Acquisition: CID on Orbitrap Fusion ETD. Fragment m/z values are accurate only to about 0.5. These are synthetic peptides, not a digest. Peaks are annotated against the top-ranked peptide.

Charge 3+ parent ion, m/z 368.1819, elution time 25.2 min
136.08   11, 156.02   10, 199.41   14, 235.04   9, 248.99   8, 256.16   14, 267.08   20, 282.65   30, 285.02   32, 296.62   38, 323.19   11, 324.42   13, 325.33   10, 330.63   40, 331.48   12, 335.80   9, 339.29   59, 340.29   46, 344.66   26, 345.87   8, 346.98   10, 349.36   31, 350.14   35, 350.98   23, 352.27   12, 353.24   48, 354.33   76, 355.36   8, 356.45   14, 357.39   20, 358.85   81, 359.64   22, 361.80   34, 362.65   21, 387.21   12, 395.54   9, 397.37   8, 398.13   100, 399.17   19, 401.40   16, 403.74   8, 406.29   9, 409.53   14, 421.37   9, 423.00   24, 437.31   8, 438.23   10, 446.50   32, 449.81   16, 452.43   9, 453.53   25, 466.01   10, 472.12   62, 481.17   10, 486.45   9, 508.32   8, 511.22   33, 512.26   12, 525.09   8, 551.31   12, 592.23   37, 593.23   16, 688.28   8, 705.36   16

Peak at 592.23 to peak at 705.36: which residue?
The peaks are 113.13 apart, matching leucine or isoleucine (L/I) with residue mass 113.08.

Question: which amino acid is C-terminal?
Histidine (H).

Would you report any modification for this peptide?
No, nothing to report.

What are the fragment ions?
| m/z | ion |
|---|---|
| 156.02 | y1 +H |
| 285.02 | y2 +E |
| 398.13 | y3 +I |
| 511.22 | y4 +L |
| 256.16 | y4++ |
| 592.23 | b4 |
| 296.62 | b4++ |
| 705.36 | b5 +L |
| 353.24 | b5++ |
| 267.08 | y2-H2O |
| 136.08 | imm. Y |
| 399.17 | y3 13C |
| 512.26 | y4 13C |
| 593.23 | b4 13C |

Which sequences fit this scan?
1) YHYQLIEH (confident)

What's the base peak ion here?
Assignment for m/z 398.13: y3, i.e. the last 3 residues (IEH), charge 1+.

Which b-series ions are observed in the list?
b4 and b5.

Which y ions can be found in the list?
y1, y2, y3 and y4.